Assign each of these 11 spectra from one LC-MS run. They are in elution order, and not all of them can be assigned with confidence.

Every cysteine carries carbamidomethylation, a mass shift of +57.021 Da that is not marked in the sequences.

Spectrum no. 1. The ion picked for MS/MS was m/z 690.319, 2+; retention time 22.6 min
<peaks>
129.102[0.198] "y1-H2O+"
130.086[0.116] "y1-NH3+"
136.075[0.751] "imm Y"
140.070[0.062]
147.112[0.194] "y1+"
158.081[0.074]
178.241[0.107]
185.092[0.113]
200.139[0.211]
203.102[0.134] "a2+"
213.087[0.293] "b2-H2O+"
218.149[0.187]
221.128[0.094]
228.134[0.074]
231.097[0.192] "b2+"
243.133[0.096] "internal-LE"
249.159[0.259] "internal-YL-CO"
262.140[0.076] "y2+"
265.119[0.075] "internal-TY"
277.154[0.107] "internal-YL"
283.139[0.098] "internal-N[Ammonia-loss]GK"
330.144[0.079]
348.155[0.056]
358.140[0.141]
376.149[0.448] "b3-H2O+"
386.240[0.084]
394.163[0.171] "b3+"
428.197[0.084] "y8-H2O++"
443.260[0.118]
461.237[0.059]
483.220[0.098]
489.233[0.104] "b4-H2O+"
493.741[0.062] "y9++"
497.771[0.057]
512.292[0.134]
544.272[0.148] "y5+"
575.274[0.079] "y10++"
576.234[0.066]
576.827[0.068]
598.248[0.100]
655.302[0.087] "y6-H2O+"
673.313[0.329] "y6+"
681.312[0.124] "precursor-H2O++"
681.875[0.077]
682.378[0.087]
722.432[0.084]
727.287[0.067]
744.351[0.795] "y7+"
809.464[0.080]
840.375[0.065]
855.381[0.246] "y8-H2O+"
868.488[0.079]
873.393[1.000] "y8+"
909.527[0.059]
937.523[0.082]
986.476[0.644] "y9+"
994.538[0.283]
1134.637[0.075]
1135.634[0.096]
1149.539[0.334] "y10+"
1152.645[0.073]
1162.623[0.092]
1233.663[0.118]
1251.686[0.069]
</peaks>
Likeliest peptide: ETYLEAEN[Ammonia-loss]GKDK
Assignment confidence: likely, 70%
Runners-up: none in contention

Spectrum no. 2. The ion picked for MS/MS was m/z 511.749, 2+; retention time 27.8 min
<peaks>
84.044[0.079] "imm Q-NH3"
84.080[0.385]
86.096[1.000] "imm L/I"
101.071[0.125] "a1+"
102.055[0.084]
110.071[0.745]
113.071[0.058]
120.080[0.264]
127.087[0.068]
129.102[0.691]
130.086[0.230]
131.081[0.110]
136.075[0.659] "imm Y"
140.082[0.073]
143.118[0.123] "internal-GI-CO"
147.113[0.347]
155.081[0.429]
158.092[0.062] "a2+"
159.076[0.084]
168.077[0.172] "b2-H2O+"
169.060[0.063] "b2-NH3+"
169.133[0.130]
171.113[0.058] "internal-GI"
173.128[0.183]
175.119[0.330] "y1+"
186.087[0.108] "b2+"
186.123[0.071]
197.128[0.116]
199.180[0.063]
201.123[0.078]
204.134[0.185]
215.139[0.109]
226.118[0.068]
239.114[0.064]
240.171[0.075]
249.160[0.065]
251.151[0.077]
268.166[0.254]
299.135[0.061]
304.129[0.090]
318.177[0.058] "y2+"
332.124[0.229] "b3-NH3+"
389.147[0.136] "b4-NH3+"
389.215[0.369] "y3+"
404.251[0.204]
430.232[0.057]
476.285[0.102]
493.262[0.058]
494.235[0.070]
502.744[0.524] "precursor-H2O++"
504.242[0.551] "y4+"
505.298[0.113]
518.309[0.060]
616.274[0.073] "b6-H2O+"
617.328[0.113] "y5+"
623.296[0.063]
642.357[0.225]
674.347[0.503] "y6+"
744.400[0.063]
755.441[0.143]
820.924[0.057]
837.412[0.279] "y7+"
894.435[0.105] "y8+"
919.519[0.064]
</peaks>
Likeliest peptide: QGYGIDAE[Methyl]R
Assignment confidence: probable, 90%
Runners-up: none in contention
Modified residues: methylation on E8 | Matched intensity: 47%

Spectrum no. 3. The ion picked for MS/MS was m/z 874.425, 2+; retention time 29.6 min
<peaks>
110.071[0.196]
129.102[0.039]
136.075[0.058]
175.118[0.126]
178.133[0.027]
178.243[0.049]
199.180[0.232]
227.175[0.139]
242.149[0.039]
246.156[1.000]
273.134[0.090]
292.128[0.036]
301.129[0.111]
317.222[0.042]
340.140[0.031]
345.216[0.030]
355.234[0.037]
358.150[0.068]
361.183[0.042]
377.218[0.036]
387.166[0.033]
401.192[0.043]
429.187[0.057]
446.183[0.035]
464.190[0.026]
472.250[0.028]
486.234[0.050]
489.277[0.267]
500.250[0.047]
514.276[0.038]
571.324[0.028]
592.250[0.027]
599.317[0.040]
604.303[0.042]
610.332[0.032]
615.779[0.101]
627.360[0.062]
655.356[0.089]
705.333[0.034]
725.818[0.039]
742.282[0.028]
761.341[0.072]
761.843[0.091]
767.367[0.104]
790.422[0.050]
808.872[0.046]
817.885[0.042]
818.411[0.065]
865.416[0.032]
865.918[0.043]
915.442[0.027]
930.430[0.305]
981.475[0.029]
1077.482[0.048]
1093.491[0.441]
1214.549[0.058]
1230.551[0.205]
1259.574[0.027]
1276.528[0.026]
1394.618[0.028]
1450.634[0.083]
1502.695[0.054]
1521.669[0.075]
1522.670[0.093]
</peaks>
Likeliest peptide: unassigned

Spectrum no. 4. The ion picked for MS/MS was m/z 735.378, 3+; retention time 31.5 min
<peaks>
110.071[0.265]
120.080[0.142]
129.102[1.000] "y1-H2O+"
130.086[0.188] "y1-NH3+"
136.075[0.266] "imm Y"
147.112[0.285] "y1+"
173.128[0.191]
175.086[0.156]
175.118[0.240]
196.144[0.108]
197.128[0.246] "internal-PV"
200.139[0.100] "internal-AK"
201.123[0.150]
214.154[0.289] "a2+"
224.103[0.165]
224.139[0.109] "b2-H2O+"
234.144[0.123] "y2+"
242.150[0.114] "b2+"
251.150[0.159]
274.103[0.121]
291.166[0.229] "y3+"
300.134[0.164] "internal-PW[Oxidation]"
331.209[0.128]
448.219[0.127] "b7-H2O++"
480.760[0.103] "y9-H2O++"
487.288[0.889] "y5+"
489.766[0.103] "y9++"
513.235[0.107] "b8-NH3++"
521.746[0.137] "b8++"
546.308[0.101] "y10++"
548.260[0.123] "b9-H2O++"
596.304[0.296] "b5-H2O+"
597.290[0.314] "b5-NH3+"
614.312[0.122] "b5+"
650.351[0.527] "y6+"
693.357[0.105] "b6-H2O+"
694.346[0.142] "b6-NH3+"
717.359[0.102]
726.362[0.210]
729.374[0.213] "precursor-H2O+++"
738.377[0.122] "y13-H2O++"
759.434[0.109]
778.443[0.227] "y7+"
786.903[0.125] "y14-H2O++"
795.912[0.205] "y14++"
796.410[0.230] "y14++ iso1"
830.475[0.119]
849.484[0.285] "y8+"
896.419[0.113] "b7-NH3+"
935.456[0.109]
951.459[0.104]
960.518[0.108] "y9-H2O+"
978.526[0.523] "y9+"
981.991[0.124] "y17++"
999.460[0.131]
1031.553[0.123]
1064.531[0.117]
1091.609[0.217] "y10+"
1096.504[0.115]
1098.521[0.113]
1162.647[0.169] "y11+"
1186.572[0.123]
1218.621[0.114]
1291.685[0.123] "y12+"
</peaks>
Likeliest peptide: QLKEDPW[Oxidation]EAIEAKYPVGSK
Assignment confidence: likely, 75%
Runners-up: none in contention

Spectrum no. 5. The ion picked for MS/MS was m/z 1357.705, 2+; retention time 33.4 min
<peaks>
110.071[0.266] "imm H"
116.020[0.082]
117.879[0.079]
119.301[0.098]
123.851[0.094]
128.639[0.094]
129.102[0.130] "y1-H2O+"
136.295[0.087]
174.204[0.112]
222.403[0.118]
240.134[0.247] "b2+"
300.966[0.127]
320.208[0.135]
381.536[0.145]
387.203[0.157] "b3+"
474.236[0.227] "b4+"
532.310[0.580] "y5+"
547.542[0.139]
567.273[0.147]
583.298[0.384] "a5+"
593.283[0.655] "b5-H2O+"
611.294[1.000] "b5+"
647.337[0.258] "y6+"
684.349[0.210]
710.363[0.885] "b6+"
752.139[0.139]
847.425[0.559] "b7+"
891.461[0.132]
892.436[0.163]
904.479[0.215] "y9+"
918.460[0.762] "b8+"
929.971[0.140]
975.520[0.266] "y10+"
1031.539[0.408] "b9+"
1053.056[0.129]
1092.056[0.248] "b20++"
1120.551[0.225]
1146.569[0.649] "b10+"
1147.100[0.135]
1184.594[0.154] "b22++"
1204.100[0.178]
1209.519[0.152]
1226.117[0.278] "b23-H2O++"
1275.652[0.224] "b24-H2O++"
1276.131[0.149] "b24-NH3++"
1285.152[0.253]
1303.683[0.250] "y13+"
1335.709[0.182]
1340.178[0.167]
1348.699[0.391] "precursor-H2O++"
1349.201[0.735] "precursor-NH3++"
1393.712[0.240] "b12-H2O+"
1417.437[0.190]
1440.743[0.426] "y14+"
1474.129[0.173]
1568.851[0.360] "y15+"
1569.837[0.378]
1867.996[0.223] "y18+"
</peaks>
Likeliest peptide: [Delta:H(2)C(2)]-VNFSHVHAIDKHTNLAGSIDNATVK
Assignment confidence: probable, 90%
Runners-up: none in contention
Modified residues: an acetaldehyde adduct on the N-terminus | Matched intensity: 72%

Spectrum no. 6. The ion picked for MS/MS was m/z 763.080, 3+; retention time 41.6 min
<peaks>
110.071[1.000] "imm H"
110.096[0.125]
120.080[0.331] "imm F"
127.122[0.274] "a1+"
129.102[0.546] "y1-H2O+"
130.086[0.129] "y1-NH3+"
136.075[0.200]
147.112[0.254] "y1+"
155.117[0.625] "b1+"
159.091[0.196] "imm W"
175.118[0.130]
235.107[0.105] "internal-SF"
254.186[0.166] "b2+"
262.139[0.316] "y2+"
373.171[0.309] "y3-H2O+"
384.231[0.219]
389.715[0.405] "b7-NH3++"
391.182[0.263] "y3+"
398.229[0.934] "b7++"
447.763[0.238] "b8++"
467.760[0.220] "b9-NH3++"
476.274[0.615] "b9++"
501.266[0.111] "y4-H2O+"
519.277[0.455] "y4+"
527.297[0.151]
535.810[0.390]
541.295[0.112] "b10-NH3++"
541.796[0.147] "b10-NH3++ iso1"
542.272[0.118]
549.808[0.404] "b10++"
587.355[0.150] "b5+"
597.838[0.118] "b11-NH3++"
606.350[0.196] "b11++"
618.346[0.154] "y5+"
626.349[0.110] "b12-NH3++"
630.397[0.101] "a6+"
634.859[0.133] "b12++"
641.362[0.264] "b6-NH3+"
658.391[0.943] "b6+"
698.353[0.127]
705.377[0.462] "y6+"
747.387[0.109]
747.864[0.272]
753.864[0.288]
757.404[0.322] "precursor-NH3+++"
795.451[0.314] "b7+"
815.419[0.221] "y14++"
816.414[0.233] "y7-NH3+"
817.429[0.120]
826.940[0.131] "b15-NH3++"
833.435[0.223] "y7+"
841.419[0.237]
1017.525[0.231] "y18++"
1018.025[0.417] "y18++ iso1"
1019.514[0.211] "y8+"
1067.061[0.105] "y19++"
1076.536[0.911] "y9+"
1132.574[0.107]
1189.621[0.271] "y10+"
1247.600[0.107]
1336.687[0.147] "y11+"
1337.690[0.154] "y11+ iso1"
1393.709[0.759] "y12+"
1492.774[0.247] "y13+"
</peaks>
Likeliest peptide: [Delta:H(2)C(2)]-KVSFVAHVGFLGWQSVKEDK
Assignment confidence: probable, 90%
Runners-up: none in contention
Modified residues: an acetaldehyde adduct on the N-terminus | Matched intensity: 85%

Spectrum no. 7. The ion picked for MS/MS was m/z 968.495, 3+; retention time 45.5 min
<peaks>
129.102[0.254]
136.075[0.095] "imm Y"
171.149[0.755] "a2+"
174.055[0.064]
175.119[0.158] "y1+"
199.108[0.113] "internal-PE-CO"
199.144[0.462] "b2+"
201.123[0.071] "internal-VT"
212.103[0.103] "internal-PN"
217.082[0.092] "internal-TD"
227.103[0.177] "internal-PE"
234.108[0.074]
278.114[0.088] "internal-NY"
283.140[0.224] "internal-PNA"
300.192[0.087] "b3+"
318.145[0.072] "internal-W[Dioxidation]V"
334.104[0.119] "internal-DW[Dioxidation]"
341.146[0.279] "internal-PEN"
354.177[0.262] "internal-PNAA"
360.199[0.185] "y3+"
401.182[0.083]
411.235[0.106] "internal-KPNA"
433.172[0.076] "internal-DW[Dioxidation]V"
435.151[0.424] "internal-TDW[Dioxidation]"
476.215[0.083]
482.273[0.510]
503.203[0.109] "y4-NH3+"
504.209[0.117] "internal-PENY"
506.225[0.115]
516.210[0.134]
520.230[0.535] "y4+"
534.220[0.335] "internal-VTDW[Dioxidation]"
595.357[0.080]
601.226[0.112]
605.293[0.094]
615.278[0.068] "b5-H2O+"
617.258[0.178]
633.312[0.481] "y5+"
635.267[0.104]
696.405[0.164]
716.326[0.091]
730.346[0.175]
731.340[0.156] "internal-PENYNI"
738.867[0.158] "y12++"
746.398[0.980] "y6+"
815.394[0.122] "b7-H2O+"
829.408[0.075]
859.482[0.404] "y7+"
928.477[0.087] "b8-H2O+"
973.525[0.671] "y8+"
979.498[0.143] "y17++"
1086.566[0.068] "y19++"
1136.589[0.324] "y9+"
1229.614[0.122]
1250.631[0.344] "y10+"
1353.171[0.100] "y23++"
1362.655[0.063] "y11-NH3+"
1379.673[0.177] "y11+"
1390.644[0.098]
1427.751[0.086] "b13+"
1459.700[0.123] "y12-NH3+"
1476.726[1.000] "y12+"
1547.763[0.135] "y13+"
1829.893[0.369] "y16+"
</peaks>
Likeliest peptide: VVTDW[Dioxidation]VTIKPNAAPENYNILICGQR
Assignment confidence: probable, 85%
Runners-up: none in contention
Modified residues: dioxidation on W5 | Matched intensity: 81%

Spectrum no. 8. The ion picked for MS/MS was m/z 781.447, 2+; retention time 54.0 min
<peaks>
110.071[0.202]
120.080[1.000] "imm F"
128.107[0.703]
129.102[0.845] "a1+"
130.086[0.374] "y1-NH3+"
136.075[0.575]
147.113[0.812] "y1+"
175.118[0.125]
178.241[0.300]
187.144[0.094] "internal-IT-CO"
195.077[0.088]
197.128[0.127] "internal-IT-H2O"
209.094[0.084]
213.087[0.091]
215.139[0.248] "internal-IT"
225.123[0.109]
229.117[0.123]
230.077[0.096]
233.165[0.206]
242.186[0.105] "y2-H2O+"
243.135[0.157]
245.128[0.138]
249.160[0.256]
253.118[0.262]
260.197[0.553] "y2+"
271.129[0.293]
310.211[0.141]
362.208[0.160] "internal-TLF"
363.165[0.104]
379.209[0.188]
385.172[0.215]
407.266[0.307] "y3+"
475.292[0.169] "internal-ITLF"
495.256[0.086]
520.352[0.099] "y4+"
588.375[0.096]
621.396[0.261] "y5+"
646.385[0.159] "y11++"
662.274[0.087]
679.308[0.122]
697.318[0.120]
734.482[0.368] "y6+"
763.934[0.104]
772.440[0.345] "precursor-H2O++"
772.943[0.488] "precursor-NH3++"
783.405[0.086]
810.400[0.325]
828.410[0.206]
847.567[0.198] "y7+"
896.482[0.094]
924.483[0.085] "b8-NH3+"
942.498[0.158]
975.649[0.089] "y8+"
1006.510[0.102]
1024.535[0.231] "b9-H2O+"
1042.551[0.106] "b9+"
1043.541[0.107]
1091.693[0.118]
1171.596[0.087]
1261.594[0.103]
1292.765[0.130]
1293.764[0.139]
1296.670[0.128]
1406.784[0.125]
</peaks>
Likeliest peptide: [Carbamyl]-INNSDKIITLFIK
Assignment confidence: probable, 90%
Runners-up: none in contention
Modified residues: carbamylation on the N-terminus | Matched intensity: 51%

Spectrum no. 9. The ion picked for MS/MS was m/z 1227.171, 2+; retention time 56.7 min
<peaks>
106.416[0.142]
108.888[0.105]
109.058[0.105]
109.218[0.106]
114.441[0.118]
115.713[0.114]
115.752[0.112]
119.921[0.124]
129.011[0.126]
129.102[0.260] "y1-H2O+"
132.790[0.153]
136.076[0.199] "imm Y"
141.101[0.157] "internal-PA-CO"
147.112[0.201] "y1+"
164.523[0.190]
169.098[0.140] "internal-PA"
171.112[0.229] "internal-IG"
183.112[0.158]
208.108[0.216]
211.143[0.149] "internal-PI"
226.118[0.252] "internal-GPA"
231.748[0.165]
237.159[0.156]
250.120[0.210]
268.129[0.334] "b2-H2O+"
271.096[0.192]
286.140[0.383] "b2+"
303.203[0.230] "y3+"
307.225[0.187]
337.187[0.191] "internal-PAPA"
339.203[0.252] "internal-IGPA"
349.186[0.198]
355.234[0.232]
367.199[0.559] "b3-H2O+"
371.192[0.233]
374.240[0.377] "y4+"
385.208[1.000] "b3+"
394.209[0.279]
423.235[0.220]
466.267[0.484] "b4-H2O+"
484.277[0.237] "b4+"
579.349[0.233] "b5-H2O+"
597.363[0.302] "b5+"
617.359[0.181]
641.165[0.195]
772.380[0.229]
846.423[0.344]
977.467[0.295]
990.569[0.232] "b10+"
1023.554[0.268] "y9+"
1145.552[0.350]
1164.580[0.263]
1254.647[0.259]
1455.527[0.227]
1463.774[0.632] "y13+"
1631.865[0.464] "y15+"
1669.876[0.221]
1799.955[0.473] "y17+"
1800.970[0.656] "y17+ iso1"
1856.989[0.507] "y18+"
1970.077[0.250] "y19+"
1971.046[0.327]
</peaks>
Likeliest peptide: [Acetyl]-DKVVIGPAPAPITEYELMIAGVK
Assignment confidence: likely, 65%
Runners-up: DK[Acetyl]VVIGPAPAPITEYELMIAGVK (unlikely, 20%)

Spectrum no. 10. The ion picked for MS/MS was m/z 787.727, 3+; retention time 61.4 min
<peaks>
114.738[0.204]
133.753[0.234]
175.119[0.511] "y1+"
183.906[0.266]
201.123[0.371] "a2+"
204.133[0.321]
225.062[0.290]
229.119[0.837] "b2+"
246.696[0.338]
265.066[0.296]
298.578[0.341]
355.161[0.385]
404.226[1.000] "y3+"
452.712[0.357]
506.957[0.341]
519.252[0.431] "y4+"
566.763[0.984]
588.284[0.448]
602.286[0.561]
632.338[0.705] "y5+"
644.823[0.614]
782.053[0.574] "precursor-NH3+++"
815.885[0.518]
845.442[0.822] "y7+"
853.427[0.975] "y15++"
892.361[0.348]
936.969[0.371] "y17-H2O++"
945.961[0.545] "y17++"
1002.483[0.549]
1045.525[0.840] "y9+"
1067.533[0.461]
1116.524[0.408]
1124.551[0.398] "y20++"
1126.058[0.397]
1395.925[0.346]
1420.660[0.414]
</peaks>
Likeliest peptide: IDLEGQPIIDAIAENVIDTQR with a potassium ion in place of a proton (+37.956 Da); the site is not settled
Assignment confidence: probable, 90%
Runners-up: none in contention

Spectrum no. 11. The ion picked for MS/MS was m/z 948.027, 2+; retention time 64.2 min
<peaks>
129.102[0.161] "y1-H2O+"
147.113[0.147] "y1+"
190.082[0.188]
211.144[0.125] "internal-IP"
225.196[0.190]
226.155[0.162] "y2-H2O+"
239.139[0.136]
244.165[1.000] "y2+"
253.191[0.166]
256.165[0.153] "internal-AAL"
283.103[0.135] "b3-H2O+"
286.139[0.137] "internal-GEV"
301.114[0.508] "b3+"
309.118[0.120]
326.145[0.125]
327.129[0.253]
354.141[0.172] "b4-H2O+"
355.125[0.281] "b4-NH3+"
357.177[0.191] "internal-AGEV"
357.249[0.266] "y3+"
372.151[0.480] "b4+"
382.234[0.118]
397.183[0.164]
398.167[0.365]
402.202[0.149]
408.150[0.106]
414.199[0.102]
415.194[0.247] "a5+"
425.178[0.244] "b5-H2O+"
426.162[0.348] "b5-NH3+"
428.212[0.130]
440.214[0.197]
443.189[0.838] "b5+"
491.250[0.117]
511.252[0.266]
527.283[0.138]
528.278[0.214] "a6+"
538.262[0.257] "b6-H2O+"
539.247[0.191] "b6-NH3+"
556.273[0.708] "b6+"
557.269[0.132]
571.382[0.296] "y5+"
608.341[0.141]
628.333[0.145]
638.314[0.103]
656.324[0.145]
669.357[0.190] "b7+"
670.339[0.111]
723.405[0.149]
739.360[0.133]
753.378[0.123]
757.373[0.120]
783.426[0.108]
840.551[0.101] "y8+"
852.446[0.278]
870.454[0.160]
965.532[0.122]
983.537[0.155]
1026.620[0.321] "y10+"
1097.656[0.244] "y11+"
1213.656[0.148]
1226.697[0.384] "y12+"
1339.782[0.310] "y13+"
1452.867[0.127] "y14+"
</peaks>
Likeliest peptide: N[Deamidated]GQAALIEAGEVAVTIIPK
Assignment confidence: likely, 65%
Runners-up: NGQ[Deamidated]AALIEAGEVAVTIIPK (unlikely, 30%)

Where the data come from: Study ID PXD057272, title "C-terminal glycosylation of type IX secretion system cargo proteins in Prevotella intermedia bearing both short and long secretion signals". The biological source of the sample is Prevotella intermedia ATCC 25611 = DSM 20706. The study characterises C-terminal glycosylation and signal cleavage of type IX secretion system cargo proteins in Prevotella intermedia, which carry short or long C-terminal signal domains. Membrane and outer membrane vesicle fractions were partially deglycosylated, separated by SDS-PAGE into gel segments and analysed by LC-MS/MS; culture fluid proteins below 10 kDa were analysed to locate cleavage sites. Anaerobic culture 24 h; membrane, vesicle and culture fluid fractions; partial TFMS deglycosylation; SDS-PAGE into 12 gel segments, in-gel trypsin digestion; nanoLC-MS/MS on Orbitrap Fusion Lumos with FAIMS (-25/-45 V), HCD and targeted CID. Sample details: strain: ATCC 25611; medium: brain-heart infusion and tryptic soy broth with hemin, vitamin K and cysteine; time: 24 h growth. Digestion enzyme: trypsin. Instrument | Orbitrap Fusion Lumos.